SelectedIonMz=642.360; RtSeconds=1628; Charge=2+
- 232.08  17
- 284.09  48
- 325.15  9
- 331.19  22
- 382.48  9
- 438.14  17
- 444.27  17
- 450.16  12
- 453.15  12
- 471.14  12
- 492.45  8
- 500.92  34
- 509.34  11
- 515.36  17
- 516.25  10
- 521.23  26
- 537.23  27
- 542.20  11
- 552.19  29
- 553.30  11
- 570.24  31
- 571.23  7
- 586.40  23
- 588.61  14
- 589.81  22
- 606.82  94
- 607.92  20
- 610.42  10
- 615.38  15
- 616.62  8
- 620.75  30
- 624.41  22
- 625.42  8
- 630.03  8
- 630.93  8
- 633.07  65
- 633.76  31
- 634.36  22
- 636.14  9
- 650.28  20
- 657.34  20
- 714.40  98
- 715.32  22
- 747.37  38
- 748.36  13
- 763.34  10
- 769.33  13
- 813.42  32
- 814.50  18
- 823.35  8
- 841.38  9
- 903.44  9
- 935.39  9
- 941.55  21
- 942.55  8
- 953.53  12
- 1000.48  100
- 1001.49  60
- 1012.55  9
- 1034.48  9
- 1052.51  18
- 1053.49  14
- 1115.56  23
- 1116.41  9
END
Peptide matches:
1. EAAAQVGAAALVGR | 99%
Modifications: none | Elemental formula: C54H94N18O18 | Monoisotopic mass: 1282.6993 Da | Intensity explained: 41% | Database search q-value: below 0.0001 | Observed mass: 1282.705 Da | Residues whose order the peaks leave open: E1-A3, G13-R14
Annotation:
- y8+, 714.40
- precursor-H2O++, 633.07
- y9+, 813.42
- b6+, 570.24
- b6-H2O+, 552.19
- y6+, 586.40
- y8+ M+1, 715.32
- y3+, 331.19
- y10+, 941.55
- y7+, 657.34
- y9+ M+1, 814.50
- b12+, 1052.51
- y4+, 444.27
- y2+, 232.08
- y5+, 515.36
- b12+ M+1, 1053.49
- b9+, 769.33
- b11+, 953.53
- b5-H2O+, 453.15
- b5+, 471.14
- a6+ or y12++, 542.20
- b11-H2O+, 935.39
- b4-H2O+, 325.15
- b12-H2O+, 1034.48
- y11+, 1012.55
- y10+ M+1, 942.55
- b10-NH3+, 823.35
- b6+ M+1, 571.23

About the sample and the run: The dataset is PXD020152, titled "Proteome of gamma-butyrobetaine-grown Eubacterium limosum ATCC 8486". This sample is of Eubacterium limosum origin. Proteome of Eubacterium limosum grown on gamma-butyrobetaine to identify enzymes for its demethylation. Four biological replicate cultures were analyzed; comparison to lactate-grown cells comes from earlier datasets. Recorded for this sample: strain: ATCC 8486; genome: CP019962.1; material: cells; treatment: gamma-butyrobetaine as growth substrate; dose: 50 mM; medium: defined anaerobic low salt medium. enzyme=trypsin. Which instrument? Orbitrap Fusion. Fragment m/z values are accurate only to about 0.5.